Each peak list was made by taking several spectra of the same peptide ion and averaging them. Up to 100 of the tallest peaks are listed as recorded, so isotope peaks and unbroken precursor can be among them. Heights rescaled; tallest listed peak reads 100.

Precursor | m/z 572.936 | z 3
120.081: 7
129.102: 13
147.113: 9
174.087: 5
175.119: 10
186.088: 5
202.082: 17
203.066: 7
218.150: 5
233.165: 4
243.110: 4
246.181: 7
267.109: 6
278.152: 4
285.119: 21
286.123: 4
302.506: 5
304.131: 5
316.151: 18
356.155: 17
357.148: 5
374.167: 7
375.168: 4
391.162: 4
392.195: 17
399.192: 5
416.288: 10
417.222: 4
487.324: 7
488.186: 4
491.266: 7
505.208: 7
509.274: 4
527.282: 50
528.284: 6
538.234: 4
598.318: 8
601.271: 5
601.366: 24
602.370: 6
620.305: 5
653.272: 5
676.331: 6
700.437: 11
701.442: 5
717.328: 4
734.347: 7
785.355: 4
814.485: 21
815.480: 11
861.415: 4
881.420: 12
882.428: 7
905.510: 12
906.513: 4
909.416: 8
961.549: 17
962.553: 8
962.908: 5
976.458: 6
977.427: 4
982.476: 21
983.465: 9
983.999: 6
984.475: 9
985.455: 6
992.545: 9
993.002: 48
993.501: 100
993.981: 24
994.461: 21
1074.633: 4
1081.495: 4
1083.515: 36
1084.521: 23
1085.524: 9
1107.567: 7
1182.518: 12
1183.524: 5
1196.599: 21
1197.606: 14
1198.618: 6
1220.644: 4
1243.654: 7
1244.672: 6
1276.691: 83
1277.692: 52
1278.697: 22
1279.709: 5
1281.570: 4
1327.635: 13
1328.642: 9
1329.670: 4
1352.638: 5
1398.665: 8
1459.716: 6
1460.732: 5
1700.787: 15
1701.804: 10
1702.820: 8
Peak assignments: 147.113 y1 | 278.152 y2 | 392.195 y3 | 491.266 y4 | 620.305 y5 | 734.347 y6 | 881.420 y7 | 982.476 y8 | 1083.515 y9 | 1196.599 y10 | 202.082 b2 | 374.167 b4 | 983.465 b9 | 129.102 y1-18 | 285.119 b3-18 | 356.155 b4-18 | 717.328 b7-18 | 174.087 a2 | 391.162 int. FNE | 120.081 imm F | 286.123 b3-18 13C | 882.428 y7 13C | 984.475 b9 13C | 1084.521 y9 13C | 1085.524 y9 13C2 | 1197.606 y10 13C | 1198.618 y10 13C2
Assignment: NSTAM(ox)LTTFNEVNMK
Match confidence: 99%
Not ruled out: n/a
Mods: oxidation on M5; Theoretical neutral mass: 1715.7859 Da; Cleavages seen: 12 of 14; Species: Escherichia coli; Order not shown by the fragments: N1-S2, T3-A4

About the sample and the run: Sample from Escherichia coli. The fragments were produced by HCD.